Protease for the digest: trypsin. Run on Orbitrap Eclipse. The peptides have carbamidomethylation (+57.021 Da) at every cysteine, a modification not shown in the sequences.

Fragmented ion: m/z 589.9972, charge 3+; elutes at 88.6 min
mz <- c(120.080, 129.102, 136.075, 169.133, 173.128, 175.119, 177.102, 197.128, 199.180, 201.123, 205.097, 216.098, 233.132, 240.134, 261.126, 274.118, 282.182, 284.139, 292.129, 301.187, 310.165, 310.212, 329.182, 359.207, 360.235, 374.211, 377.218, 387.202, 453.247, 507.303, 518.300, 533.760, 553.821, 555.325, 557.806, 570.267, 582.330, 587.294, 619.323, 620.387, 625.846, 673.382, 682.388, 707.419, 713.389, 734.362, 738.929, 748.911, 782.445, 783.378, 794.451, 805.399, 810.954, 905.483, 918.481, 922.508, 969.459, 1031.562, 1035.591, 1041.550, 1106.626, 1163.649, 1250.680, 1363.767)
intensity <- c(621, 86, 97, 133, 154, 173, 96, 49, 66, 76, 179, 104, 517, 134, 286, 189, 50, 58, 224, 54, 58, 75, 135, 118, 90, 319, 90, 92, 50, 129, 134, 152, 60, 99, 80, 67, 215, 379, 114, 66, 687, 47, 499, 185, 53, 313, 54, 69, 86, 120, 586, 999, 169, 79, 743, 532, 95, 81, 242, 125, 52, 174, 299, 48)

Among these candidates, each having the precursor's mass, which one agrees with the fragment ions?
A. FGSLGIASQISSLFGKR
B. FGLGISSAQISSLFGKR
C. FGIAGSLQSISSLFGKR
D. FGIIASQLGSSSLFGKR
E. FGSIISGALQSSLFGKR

Answer: E, FGSIISGALQSSLFGKR.

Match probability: 0.99
Peaks accounted for: 175.12 (y1) | 360.24 (y3) | 507.30 (y4) | 620.39 (y5) | 707.42 (y6) | 794.45 (y7) | 922.51 (y8) | 1035.59 (y9) | 1106.63 (y10) | 553.82 (y10++) | 1163.65 (y11) | 582.33 (y11++) | 1250.68 (y12) | 625.85 (y12++) | 1363.77 (y13) | 682.39 (y13++) | 738.93 (y14++) | 782.45 (y15++) | 810.95 (y16++) | 205.10 (b2) | 292.13 (b3) | 518.30 (b5) | 905.48 (y8-NH3) | 453.25 (y8-NH3++) | 673.38 (y13-H2O++) | 274.12 (b3-H2O) | 387.20 (b4-H2O) | 177.10 (a2) | 173.13 (internal SI-CO) | 201.12 (internal SI) | 216.10 (internal QS) | 329.18 (internal LQS) | 120.08 (imm F)
Probably mixed in: M(+15.99)LIAFPWER (2+), giving 261.13 (b2) | 374.21 (b3) | 587.29 (y4) | 734.36 (y5) | 805.40 (y6) | 918.48 (y7) | 1031.56 (y8)